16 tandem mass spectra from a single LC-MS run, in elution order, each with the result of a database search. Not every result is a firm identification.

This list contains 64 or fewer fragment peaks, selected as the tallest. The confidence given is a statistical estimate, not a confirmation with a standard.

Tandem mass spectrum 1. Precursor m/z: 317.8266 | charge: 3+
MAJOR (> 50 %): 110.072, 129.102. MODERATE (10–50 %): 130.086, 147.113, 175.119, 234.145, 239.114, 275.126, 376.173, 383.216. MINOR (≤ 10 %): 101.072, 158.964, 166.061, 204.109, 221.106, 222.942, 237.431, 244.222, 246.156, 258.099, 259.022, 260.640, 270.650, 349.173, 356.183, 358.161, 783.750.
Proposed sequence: THHVQDSK [confident, 99%]
Interpreted peaks: 101.072 (imm(Q)); 110.072 (imm(H)); 129.102 (y1-H2O); 130.086 (y1-NH3); 147.113 (y1); 221.106 (b2-H2O); 234.145 (y2); 239.114 (b2); 275.126 (internal-HH); 349.173 (y3); 358.161 (b3-H2O); 376.173 (b3)

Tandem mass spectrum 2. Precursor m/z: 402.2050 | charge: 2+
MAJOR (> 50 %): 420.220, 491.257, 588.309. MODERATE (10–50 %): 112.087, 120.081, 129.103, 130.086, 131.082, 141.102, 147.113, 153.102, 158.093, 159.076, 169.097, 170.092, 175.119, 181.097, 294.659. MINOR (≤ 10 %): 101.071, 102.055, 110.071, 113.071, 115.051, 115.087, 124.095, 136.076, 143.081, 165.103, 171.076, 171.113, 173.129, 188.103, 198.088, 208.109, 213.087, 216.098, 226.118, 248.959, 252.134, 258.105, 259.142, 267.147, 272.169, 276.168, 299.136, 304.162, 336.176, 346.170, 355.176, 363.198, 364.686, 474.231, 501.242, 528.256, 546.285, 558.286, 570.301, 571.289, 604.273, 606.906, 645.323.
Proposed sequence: GGTPAGSTR [confident, 99%]
Interpreted peaks: 112.087 (imm(R-NH3)); 115.051 (b2); 131.082 (internal-GT-CO); 141.102 (internal-PA-CO); 158.093 (y1-NH3); 159.076 (internal-GT); 169.097 (internal-PA); 175.119 (y1); 188.103 (a3); 198.088 (b3-H2O); 216.098 (b3); 226.118 (internal-PAG); 259.142 (y2-NH3); 276.168 (y2); 294.659 (y6^2+); 336.176 (y7-H2O^2+); 346.170 (y3-NH3); 363.198 (y3); 364.686 (y8-H2O^2+); 420.220 (y4); 474.231 (y5-NH3); 491.257 (y5); 570.301 (y6-H2O); 571.289 (y6-NH3); 588.309 (y6)

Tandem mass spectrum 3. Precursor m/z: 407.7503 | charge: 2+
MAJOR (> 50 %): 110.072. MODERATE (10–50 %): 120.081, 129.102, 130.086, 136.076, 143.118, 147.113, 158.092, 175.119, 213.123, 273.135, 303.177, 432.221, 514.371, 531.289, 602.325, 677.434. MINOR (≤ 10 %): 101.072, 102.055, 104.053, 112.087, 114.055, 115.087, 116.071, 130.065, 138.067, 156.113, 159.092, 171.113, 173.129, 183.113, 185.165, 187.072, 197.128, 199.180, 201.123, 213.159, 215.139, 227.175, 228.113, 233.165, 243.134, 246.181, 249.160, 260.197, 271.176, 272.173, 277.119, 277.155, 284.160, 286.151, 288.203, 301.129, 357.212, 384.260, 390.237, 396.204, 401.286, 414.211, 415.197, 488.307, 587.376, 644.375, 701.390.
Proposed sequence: REAGLLR [probable, 90%]
Interpreted peaks: 102.055 (imm(E)); 112.087 (imm(R-NH3)); 158.092 (y1-NH3); 175.119 (y1); 271.176 (y2-NH3); 286.151 (b2); 288.203 (y2); 384.260 (y3-NH3); 401.286 (y3); 414.211 (b4)

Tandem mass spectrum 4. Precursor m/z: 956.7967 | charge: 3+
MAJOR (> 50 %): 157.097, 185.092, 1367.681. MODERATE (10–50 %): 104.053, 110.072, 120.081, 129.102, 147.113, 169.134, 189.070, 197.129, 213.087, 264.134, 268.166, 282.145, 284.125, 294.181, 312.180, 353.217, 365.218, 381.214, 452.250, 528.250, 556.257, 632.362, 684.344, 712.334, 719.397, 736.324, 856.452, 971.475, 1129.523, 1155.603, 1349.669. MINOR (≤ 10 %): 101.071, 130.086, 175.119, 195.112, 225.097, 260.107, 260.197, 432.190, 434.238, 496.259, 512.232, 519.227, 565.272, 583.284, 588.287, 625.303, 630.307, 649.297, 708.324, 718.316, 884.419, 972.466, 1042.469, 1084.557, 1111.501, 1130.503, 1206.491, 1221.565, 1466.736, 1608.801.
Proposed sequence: SPPVAMETASTGMAAVPDALDHSPSSTLK [confident, 99%]
Interpreted peaks: 104.053 (imm(M)); 110.072 (imm(H)); 129.102 (y1-H2O); 130.086 (y1-NH3); 147.113 (y1); 157.097 (a2); 169.134 (internal-PV-CO); 185.092 (b2); 189.070 (internal-GM); 195.112 (internal-PP); 197.129 (internal-PV); 213.087 (internal-PD); 225.097 (internal-HS); 260.107 (internal-GMA); 260.197 (y2); 264.134 (b3-H2O); 268.166 (internal-PVA); 282.145 (b3); 284.125 (internal-PDA); 294.181 (internal-PPV); 353.217 (a4); 365.218 (internal-PPVA); 381.214 (b4); 434.238 (b5-H2O); 452.250 (b5); 496.259 (internal-PPVAM); 512.232 (internal-PDALD); 528.250 (internal-PVAME); 625.303 (internal-PPVAME); 632.362 (y6); 649.297 (internal-PDALDH); 684.344 (y13^2+); 712.334 (b7); 719.397 (y7); 856.452 (y8); 884.419 (b9); 971.475 (y9); 1084.557 (y10); 1111.501 (b12-H2O); 1129.523 (b12); 1155.603 (y11); 1349.669 (y13-H2O); 1367.681 (y13)

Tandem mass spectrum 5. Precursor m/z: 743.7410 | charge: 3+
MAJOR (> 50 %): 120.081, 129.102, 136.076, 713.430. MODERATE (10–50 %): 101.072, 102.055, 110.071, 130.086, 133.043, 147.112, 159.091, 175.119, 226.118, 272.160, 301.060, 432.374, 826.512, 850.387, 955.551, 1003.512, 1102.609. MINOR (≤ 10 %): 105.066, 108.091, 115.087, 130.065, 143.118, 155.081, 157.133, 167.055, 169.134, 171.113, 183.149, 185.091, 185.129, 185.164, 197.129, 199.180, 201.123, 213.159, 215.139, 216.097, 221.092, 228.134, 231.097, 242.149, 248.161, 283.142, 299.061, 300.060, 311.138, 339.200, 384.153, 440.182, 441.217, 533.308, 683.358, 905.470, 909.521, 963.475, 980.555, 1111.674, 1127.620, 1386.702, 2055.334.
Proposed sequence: KYQILNNEVFAILNKYMK [probable, 90%]
Interpreted peaks: 101.072 (imm(Q)); 102.055 (imm(E)); 120.081 (imm(F)); 129.102 (y1-H2O); 130.086 (y1-NH3); 136.076 (imm(Y)); 147.112 (y1); 441.217 (y3); 533.308 (b4); 683.358 (y5); 909.521 (y7); 980.555 (y8); 1003.512 (b8); 1102.609 (b9); 1127.620 (y9)

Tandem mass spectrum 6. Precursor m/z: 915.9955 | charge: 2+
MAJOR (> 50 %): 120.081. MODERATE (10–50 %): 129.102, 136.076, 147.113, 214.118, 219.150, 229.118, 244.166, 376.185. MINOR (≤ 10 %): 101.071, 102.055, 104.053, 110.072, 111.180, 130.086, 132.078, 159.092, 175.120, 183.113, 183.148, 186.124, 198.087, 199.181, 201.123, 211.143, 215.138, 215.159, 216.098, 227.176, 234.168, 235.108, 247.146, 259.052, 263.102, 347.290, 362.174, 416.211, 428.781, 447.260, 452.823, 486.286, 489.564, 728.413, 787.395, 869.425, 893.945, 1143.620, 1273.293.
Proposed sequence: IDFVNVSSQLLEELPK [probable, 90%]
Interpreted peaks: 101.071 (imm(Q)); 102.055 (imm(E)); 120.081 (imm(F)); 129.102 (y1-H2O); 130.086 (y1-NH3); 147.113 (y1); 183.148 (internal-LP-CO); 186.124 (internal-VN-CO); 198.087 (internal-SQ-H2O); 199.181 (internal-LL-CO); 201.123 (a2); 211.143 (internal-LP); 214.118 (internal-VN); 216.098 (internal-SQ); 227.176 (internal-LL); 229.118 (b2); 235.108 (internal-DF-CO); 244.166 (y2); 263.102 (internal-DF); 376.185 (b3); 416.211 (internal-SSQL); 486.286 (y4); 728.413 (y6); 1143.620 (y10)

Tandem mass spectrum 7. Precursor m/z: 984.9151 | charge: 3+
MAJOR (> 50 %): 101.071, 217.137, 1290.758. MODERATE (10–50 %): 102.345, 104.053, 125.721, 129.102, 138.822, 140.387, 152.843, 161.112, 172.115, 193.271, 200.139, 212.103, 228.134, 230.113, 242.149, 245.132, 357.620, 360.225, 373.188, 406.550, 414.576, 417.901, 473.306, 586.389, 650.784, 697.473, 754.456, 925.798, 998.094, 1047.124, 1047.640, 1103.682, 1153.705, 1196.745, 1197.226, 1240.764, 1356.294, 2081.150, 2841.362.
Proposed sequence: MLQTSSVLVSGLRGLGVEIAKNIILGGVK [probable, 90%]
Interpreted peaks: 101.071 (imm(Q)); 104.053 (imm(M)); 129.102 (y1-H2O); 217.137 (a2); 228.134 (internal-GLG); 245.132 (b2); 360.225 (y4); 373.188 (b3); 473.306 (y5); 586.389 (y6); 1047.124 (y21^2+); 1103.682 (y22^2+); 1196.745 (y24^2+); 1290.758 (y26^2+)

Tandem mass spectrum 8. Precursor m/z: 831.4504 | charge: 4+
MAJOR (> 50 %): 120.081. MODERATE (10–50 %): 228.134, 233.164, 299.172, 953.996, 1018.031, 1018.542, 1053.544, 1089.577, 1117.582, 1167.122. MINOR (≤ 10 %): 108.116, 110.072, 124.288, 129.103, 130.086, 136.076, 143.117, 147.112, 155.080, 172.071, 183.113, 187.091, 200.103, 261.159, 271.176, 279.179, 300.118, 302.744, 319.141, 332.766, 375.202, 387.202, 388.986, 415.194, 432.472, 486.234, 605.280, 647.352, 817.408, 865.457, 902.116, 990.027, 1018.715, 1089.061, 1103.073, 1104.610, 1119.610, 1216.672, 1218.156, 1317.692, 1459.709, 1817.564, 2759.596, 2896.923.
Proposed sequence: FLNGFLAGAVVGAAGAGLTALQFFRRPDAESAK [probable, 90%]
Interpreted peaks: 120.081 (imm(F)); 129.103 (y1-H2O); 130.086 (y1-NH3); 147.112 (y1); 172.071 (internal-NG); 200.103 (internal-AGA); 228.134 (internal-LN); 233.164 (a2); 261.159 (b2); 299.172 (internal-AGAV); 319.141 (internal-NGF); 375.202 (b3); 415.194 (b4-NH3); 953.996 (y17^2+); 1018.031 (y19^2+); 1053.544 (y20^2+); 1089.061 (y21^2+); 1117.582 (y22^2+); 1167.122 (y23^2+); 1216.672 (y24^2+)

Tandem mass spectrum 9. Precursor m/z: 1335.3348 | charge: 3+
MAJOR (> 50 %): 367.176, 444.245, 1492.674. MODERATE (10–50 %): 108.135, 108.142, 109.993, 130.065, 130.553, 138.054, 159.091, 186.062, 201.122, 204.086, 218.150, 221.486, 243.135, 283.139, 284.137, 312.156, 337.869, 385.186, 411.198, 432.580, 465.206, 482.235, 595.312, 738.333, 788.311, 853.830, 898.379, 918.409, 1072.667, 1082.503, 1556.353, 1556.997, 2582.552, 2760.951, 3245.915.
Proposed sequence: LESLTDASSPVSVLVWTTQPWTIPANQAIC(cam)YMPEAK [possible, 60%]
Interpreted peaks: 159.091 (imm(W)); 201.122 (y2-NH3); 218.150 (y2); 243.135 (b2); 283.139 (internal-PAN); 312.156 (b3-H2O); 367.176 (internal-PWT-H2O); 385.186 (internal-PWT); 411.198 (internal-PANQ); 444.245 (y4); 482.235 (internal-PANQA); 738.333 (y13-NH3^2+); 898.379 (y7); 1082.503 (y9)

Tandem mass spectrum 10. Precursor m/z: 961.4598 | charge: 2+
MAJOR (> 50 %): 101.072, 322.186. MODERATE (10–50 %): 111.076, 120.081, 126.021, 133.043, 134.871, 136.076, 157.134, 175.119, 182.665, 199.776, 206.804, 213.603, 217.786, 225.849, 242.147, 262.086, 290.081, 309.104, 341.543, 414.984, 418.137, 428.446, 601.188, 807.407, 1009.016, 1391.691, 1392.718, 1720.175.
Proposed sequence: C(cam)EQLDLLQDWLADFR [probable, 90%]
Interpreted peaks: 101.072 (imm(Q)); 120.081 (imm(F)); 133.043 (a1); 175.119 (y1); 242.147 (internal-QL); 262.086 (a2); 290.081 (b2); 322.186 (y2); 418.137 (b3); 807.407 (y6); 1391.691 (y11)

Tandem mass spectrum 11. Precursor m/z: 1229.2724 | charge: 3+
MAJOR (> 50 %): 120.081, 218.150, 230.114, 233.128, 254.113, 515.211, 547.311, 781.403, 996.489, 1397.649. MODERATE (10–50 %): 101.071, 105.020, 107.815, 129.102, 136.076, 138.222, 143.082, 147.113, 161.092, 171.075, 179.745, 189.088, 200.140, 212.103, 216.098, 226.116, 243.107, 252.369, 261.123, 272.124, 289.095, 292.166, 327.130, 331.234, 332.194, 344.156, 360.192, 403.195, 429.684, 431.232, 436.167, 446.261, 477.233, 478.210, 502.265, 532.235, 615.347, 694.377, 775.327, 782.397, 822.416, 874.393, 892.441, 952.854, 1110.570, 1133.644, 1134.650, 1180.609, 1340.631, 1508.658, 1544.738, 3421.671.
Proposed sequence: STTQNPYVAALYKQVGC(cam)FLFGC(cam)AISQSFTDIAK [probable, 90%]
Interpreted peaks: 101.071 (imm(Q)); 120.081 (imm(F)); 129.102 (y1-H2O); 136.076 (imm(Y)); 143.082 (internal-AA); 147.113 (y1); 161.092 (a2); 171.075 (b2-H2O); 189.088 (b2); 200.140 (y2-H2O); 212.103 (internal-NP); 216.098 (internal-SQ); 218.150 (y2); 230.114 (internal-TQ); 233.128 (internal-PY-CO); 243.107 (internal-QN); 261.123 (internal-PY); 272.124 (b3-H2O); 289.095 (internal-GC(cam)A); 292.166 (internal-YK); 331.234 (y3); 344.156 (internal-TQN); 360.192 (internal-PYV); 436.167 (internal-FGC(cam)A); 446.261 (y4); 477.233 (internal-FTDI); 478.210 (internal-GC(cam)FL); 502.265 (internal-PYVAA); 515.211 (b5-NH3); 532.235 (b5); 547.311 (y5); 615.347 (internal-PYVAAL); 694.377 (y6); 775.327 (b7-NH3); 781.403 (y7); 874.393 (b8-NH3); 892.441 (y8-NH3); 996.489 (y9); 1180.609 (y11); 1340.631 (y12); 1397.649 (y13); 1544.738 (y14)

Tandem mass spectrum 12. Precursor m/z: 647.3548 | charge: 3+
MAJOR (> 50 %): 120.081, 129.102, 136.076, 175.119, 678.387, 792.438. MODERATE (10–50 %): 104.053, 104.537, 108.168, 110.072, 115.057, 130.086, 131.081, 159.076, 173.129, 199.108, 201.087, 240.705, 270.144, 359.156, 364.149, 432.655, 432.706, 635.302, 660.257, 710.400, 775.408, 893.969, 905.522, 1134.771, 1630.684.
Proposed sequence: SAAEYLLSSLINGSFLVR [probable, 90%]
Interpreted peaks: 120.081 (imm(F)); 131.081 (a2); 136.076 (imm(Y)); 159.076 (b2); 175.119 (y1); 201.087 (internal-AE); 359.156 (b4); 364.149 (internal-AEY); 635.302 (b6); 678.387 (y6); 775.408 (y7-NH3); 792.438 (y7); 905.522 (y8)

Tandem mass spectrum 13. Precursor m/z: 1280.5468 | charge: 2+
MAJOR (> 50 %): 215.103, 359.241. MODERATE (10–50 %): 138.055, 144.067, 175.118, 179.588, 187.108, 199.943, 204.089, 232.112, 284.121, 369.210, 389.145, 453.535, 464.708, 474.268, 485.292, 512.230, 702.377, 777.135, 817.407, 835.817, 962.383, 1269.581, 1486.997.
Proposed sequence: DVLDC(cam)VVDEMDFSSMDLDDALR [probable, 90%]
Interpreted peaks: 175.118 (y1); 187.108 (a2); 215.103 (b2); 359.241 (y3); 474.268 (y4); 702.377 (y6); 817.407 (y7); 1269.581 (y11)

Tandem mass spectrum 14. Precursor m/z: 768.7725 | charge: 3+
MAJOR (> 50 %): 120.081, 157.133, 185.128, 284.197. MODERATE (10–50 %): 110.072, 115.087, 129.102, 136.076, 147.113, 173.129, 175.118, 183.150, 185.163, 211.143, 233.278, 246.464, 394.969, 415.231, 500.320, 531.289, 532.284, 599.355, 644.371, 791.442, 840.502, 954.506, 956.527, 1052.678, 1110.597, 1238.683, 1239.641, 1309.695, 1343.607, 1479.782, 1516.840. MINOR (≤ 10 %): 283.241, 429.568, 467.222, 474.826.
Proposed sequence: ALVIAPLFGIAQGVYFIGIGER [probable, 90%]
Interpreted peaks: 120.081 (imm(F)); 136.076 (imm(Y)); 157.133 (a2); 175.118 (y1); 183.150 (internal-PL-CO); 185.128 (b2); 211.143 (internal-PL); 284.197 (b3); 415.231 (internal-PLFG); 531.289 (y5); 599.355 (internal-PLFGIA); 644.371 (y6); 791.442 (y7); 954.506 (y8); 1110.597 (y10); 1309.695 (y12); 1479.782 (y14)

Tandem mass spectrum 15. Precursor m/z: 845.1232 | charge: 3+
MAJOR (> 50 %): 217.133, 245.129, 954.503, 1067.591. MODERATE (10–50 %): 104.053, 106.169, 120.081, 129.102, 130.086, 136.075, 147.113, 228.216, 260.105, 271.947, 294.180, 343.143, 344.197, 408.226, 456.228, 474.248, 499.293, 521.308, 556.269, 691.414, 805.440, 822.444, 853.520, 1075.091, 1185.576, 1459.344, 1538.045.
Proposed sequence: KLEQPMNLIPFVETAMGLLNFK [probable, 90%]
Interpreted peaks: 104.053 (imm(M)); 120.081 (imm(F)); 129.102 (y1-H2O); 130.086 (y1-NH3); 147.113 (y1); 217.133 (internal-PF-CO); 245.129 (internal-PF); 260.105 (internal-AMG); 294.180 (y2); 343.143 (internal-PMN); 344.197 (internal-PFV); 408.226 (y3); 456.228 (internal-PMNL); 499.293 (b4); 521.308 (y4); 691.414 (y6); 805.440 (y7-NH3); 822.444 (y7); 954.503 (b8); 1067.591 (b9)

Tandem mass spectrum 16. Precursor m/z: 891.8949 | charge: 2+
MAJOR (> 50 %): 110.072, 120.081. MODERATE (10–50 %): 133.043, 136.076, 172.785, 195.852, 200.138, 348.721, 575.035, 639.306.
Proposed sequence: ISSYTSYPM(ox)HDFYR [possible, 60%]
Interpreted peaks: 110.072 (imm(H)); 120.081 (imm(F)); 136.076 (imm(Y)); 639.306 (b6)

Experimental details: Species of origin: Mus musculus. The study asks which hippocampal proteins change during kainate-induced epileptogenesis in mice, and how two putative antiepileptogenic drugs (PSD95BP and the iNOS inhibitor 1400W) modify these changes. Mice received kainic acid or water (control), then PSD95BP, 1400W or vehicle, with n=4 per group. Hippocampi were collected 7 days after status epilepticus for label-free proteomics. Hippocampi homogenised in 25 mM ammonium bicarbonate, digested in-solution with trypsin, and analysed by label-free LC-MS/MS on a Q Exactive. Conditions of this sample: strain: C57BL/6J; material: hippocampus; time: 7 days after status epilepticus induction. Proteolysis: trypsin. Instrument for these spectra: Q Exactive.